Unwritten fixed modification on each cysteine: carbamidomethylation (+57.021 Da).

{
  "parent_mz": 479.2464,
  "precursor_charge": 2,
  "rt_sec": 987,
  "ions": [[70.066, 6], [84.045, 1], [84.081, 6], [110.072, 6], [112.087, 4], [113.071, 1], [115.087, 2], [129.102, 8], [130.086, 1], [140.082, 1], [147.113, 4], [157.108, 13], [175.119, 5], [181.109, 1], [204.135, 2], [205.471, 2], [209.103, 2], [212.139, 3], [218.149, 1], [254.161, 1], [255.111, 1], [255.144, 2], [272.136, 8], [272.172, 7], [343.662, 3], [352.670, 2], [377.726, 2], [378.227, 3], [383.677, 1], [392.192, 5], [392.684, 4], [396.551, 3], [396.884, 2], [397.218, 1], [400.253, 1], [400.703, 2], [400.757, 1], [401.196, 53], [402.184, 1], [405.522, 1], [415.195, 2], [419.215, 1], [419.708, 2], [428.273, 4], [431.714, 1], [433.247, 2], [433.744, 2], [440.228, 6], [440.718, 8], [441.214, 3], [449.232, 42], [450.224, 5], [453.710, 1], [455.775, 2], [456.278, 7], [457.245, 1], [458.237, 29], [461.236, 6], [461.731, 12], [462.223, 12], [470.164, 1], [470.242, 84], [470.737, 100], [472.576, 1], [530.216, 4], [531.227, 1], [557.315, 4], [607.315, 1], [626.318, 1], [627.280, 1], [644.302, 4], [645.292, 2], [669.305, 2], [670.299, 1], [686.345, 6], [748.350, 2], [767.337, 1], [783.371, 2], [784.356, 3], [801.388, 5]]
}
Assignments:
470.737	precursor-NH3++
470.242	precursor-H2O++
401.196	y_6++
157.108	y_1-H2O
272.136	b_2
272.172	y_2
70.066	imm. P
392.192	b_6++
175.119	y_1
801.388	y_6
392.684	y_6-NH3++
530.216	b_4
428.273	y_3
112.087	imm. R-NH3
557.315	y_4
784.356	y_6-NH3
343.662	b_5++
669.305	b_5-NH3
783.371	b_6
415.195	internal EER
255.144	y_2-NH3
383.677	b_6-NH3++
255.111	b_2-NH3
254.161	y_2-H2O
84.045	imm. E-H2O
Leading candidate: RDEERPR
Certainty: 0.99
Mods: none
Formula: C37H64N16O14
Calculated monoisotopic mass: 956.4788 Da
Precursor mass error: -0.6 ppm
Intensity explained: 59%
Bond coverage: 6 of 6
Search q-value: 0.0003
Protein match: Eukaryotic translation initiation factor 3 subunit A (EIF3A, Q14152)
Neutral mass: 956.478 Da

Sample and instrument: Species of origin: Homo sapiens. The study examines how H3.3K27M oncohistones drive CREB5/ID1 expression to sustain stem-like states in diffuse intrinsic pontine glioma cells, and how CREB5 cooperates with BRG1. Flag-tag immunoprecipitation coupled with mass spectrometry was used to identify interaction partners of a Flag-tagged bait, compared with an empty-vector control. Sample details: material: anti-Flag immunoprecipitate from whole-cell lysate; extract: Flag affinity pull-down, SDS-PAGE gel bands. The protein sample was treated with trypsin for digestion. Setup: Q Exactive HF, HCD.